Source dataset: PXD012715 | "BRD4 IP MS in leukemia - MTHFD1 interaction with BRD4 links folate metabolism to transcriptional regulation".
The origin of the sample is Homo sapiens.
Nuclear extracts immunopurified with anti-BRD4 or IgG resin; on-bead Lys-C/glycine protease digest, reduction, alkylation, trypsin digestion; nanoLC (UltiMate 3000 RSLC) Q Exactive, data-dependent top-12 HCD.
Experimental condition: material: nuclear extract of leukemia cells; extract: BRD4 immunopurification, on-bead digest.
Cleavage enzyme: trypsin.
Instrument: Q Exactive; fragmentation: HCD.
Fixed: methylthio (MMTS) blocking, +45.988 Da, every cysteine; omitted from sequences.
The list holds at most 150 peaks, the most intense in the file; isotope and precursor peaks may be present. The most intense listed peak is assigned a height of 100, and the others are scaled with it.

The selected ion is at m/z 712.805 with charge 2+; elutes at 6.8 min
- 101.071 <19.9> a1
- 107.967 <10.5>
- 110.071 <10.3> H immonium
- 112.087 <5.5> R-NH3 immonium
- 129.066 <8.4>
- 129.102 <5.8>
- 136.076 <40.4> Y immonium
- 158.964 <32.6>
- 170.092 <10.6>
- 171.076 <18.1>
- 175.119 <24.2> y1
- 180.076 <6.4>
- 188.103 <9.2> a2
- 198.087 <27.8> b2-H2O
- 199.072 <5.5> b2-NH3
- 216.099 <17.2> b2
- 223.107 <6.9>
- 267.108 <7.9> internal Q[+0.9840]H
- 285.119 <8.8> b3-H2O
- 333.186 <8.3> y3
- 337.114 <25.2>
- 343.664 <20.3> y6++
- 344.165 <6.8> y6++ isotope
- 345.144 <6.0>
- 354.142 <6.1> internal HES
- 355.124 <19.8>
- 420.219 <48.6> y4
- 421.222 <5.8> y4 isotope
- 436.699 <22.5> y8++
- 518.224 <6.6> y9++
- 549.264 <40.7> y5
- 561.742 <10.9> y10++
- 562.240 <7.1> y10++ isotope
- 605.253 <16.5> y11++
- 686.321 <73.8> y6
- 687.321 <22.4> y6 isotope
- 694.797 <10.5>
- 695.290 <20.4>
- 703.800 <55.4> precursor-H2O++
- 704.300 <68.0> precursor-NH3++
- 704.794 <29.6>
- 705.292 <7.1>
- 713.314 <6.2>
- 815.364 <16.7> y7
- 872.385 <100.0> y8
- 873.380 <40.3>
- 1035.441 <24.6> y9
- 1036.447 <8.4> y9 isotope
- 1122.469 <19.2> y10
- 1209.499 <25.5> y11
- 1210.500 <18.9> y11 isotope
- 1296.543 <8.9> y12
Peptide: QSSSYGQ[+0.9840]HESASR (prob. 99%)
PTMs: deamidation on Q7
Intensity explained: 76%
Source protein: Hornerin (HRNR, Q86YZ3)
Residues: 396-408
Precursor neutral mass: 1423.595 Da
Order not shown by the fragments: A11-S12